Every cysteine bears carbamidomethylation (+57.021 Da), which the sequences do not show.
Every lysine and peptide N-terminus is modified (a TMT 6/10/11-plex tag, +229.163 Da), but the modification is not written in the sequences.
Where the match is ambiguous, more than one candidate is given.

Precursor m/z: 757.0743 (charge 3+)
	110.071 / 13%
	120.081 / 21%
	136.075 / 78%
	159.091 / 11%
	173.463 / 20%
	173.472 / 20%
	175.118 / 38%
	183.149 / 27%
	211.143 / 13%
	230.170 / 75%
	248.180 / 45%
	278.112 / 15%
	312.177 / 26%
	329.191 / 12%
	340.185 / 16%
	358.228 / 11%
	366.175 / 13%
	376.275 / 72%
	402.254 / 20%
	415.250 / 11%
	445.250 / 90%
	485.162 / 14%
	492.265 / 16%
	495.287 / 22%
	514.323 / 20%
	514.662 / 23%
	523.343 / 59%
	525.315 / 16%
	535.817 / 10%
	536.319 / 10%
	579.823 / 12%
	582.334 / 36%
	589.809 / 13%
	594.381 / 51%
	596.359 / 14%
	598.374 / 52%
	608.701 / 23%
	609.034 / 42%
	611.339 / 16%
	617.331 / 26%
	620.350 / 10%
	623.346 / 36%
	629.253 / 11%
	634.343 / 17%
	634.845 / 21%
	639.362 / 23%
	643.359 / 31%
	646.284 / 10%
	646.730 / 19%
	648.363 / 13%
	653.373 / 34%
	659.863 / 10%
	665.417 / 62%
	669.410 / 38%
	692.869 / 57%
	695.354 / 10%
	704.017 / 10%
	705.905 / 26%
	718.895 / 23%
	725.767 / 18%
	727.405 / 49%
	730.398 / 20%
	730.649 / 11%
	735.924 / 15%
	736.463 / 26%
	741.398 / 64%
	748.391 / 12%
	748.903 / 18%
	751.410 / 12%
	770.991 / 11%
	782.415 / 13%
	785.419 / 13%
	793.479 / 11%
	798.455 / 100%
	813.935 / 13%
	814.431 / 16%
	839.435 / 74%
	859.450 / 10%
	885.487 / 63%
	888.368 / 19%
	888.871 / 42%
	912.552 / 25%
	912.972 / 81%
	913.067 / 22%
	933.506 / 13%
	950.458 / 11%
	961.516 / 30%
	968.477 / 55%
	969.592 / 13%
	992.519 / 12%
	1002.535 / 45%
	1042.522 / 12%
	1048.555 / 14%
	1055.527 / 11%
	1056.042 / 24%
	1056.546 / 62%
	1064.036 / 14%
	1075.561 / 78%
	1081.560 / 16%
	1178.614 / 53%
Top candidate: GQVELEPERPFVVDVGGGR [highly likely]
Modifications: only the fixed ones; Elemental formula: C97[13C]4H162N27[15N]O31; Calculated mass: 2268.2065 Da; Error: -2.4 ppm; Share of listed intensity explained: 20%; Cleavages seen: 8 of 18; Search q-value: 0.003; Order not fixed by the main ion series: G1-Q2, L5-E6, P7-E8, P10-D14, V15-G18
Annotated peaks: 445.250 [y5], 230.170 [intact tag], 885.487 [b6], 692.869 [y13²⁺], 1002.535 [y10], 175.118 [y1], 643.359 [b4], 120.081 [Imm-F], 634.845 [b9²⁺ iso1], 514.323 [b3], 634.343 [b9²⁺], 340.185 [int. LEP], 814.431 [y15²⁺ iso1], 813.935 [y15²⁺], 748.391 [y14-H2O²⁺], 579.823 [y11²⁺], 415.250 [b2]

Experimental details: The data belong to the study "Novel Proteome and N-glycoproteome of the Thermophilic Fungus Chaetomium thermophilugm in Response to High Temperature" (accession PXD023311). Sampled organism(s): Thermochaetoides thermophila. Conditions of this sample: strain: CGMCC 3.17990; material: mycelium; medium: CCM medium; time: 3 days growth; temperature: 30, 50 and 55 °C mixed in one TMT set; fraction: 11. Proteolytic enzyme: trypsin. The mass spectrometer used was Q Exactive Plus, with HCD as the fragmentation method.